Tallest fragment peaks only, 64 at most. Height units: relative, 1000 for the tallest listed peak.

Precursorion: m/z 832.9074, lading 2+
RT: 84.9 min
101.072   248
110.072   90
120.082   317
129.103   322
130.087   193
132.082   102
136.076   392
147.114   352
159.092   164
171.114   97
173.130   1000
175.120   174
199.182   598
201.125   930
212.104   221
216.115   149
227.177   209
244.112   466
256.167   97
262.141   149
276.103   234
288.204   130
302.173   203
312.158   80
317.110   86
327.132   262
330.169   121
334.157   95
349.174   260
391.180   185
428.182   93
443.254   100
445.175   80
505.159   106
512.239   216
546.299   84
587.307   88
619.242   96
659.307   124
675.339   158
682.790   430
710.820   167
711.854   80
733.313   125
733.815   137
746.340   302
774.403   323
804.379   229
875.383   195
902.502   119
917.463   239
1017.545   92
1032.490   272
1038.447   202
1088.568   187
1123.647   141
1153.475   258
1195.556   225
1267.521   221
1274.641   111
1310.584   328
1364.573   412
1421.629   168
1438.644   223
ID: IIQDYDLEEEELR (prob. 99%)
Modifications: none | Elemental formula: C72H113N17O28 | Error: +3.7 ppm | Matched intensity: 25% | Bonds covered: 9 of 12 | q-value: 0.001 | From protein: Vacuolar protein sorting-associated protein (VPS13, A0A1D8PMH5) | Taxon: Candida albicans | Neutral mass: 1663.800 Da | Order not fixed by the main ion series: none
Explained peaks: 101.072 immonium Q, 136.076 immonium Y, 175.120 y1, 199.182 a2, 227.177 b2, 288.204 y2, 675.339 y5, 710.820 y11-H2O++, 804.379 y6, 917.463 y7, 1032.490 y8, 1195.556 y9, 1310.584 y10, 1438.644 y11
Likely co-fragmented peptide: SLTPNDYESFYSDK, charge 2, m/z 833.37; its peaks: 147.114 y1, 201.125 b2, 262.141 y2, 302.173 b3, 349.174 y3, 512.239 y4, 659.307 y5, 746.340 y6, 875.383 y7, 1038.447 y8, 1153.475 y9, 1267.521 y10, 1364.573 y11

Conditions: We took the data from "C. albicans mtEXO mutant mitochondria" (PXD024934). The sample originates from Candida albicans. Conditions of this sample: material: isolated mitochondria; extract: FASP trypsin digest. The proteins underwent trypsin digestion. The fragmentation method was HCD, and the measurements were made on LTQ Orbitrap Elite.